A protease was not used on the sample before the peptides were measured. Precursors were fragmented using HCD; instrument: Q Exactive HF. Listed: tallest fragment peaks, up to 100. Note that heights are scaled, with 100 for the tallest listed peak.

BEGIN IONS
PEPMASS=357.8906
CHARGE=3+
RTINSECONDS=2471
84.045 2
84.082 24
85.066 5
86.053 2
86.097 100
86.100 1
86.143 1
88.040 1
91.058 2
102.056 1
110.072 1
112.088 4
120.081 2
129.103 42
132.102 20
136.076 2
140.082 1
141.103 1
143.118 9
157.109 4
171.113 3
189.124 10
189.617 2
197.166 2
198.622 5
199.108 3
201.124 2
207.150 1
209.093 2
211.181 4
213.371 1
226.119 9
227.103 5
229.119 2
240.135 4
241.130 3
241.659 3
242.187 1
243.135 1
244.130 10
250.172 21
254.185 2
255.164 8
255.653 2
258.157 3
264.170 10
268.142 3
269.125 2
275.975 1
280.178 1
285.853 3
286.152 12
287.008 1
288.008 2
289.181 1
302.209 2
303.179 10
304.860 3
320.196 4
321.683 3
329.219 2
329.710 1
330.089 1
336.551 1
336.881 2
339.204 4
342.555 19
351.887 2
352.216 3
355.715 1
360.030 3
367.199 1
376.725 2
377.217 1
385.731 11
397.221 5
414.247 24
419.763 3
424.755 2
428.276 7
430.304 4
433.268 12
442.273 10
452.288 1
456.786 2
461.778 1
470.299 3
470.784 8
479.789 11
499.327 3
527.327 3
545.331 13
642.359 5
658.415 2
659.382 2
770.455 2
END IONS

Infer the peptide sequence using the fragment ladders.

For precursor m/z 357.8906 and charge 3+: neutral mass 1070.650 Da.

y ions read from the C-terminal end; the starting point is water plus a proton (19.018):
y1 132.102: +113.084 = L/I
y2 189.124: +57.022 = G
y3 302.209: +113.085 = L/I
y4 430.304: +128.095 = K
y5 545.331: +115.027 = D
y6 658.415: +113.084 = L/I
Taking the last y ion from MH+ leaves 413.24 = residues not identified by this step

b series, N-terminal residue first, counted from a proton (1.007):
b2 286.152: +285.145 = a gap consistent with E + R, or V + W
b3 414.247: +128.095 = K
b4 527.327: +113.080 = L/I
b5 642.359: +115.032 = D
b6 770.455: +128.096 = K
What remains between the final b ion and the whole peptide (MH+, less water)? 283.19 = residues not identified by this step

Putting the steps together: <285.145>KLDKLGL. This is not a full sequence. Each L may be isoleucine.

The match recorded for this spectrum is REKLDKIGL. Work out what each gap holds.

The gap of 285.145 is RE, calculated 285.144.
Its calculated mass is 1070.645 Da, and the precursor gives 1070.650.

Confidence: very strong
Marked peaks:
* 84.045 = imm E-H2O
* 84.082 = imm K-NH3
* 86.097 = imm L/I
* 88.040 = imm D
* 102.056 = imm E
* 112.088 = imm R-NH3
* 132.102 = y1
* 171.113 = y2-H2O
* 189.124 = y2
* 198.622 = b3-H2O++
* 201.124 = int(LD-CO)
* 229.119 = int(LD)
* 242.187 = int(KL)
* 244.130 = int(DK)
* 255.164 = b4-H2O++
* 255.653 = b4-NH3++
* 258.157 = a2
* 264.170 = b4++
* 268.142 = b2-H2O
* 269.125 = b2-NH3
* 286.152 = b2
* 302.209 = y3
* 321.683 = b5++
* 329.710 = y6++
* 351.887 = p-H2O+++
* 352.216 = p-NH3+++
* 376.725 = b6-H2O++
* 377.217 = b6-NH3++
* 385.731 = b6++
* 397.221 = b3-NH3
* 414.247 = b3
* 430.304 = y4
* 433.268 = b7-H2O++
* 442.273 = b7++
* 461.778 = b8-H2O++
* 470.299 = int(LDKI)
* 470.784 = b8++
* 527.327 = b4
* 545.331 = y5
* 642.359 = b5
* 658.415 = y6
* 770.455 = b6